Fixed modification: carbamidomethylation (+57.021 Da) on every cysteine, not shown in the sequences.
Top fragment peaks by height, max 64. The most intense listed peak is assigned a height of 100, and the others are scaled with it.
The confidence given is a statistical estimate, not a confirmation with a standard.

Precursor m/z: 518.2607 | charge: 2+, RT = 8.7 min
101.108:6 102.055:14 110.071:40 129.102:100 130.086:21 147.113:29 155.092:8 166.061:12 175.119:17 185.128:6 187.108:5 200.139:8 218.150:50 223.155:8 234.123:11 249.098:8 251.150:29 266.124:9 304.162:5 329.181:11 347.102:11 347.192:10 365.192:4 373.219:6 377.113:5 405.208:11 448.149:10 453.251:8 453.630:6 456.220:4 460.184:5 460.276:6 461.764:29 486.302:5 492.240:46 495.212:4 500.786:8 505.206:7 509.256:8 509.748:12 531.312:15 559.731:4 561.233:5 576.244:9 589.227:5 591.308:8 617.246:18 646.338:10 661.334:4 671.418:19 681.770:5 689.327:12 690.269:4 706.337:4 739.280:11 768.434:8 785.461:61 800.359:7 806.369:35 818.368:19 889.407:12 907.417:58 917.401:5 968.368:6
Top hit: KTCDALQ(+0.98)AK, very strong, 99%
Modified residues: deamidation on Q7 | Calculated mass: 1034.5066 Da | Error: +0.2 ppm | Bond coverage: 8 of 8 | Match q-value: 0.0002 | Stretches of unproven order: none
Peaks accounted for:
101.108 6 a1
102.055 14 ?
110.071 40 ?
129.102 100 y1-18
130.086 21 y1-17
147.113 29 y1
155.092 8 ?
166.061 12 ?
175.119 17 ?
185.128 6 ?
187.108 5 ?
200.139 8 y2-18
218.150 50 y2
223.155 8 ?
234.123 11 ?
249.098 8 ?
251.150 29 ?
266.124 9 ?
304.162 5 ?
329.181 11 y3-18
347.102 11 int(CDA)
347.192 10 y3
365.192 4 ?
373.219 6 ?
377.113 5 int(TCD)
405.208 11 ?
448.149 10 int(TCDA)
453.251 8 ?
453.630 6 ?
456.220 4 ?
460.184 5 int(CDAL)
460.276 6 y4
461.764 29 ?
486.302 5 ?
492.240 46 ?
495.212 4 ?
500.786 8 ?
505.206 7 b4
509.256 8 prec-18(2+)
509.748 12 prec-17(2+)
531.312 15 y5
559.731 4 ?
561.233 5 ?
576.244 9 b5
589.227 5 ?
591.308 8 ?
617.246 18 ?
646.338 10 y6
661.334 4 a6
671.418 19 ?
681.770 5 ?
689.327 12 b6
690.269 4 ?
706.337 4 ?
739.280 11 ?
768.434 8 ?
785.461 61 ?
800.359 7 b7-18
806.369 35 y7
818.368 19 b7
889.407 12 b8
907.417 58 y8
917.401 5 ?
968.368 6 ?

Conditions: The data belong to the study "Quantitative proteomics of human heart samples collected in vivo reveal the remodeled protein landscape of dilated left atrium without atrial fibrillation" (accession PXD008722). This one is from Homo sapiens. The proteins had been digested by trypsin. Fragment spectra were generated by HCD and measured on Q Exactive.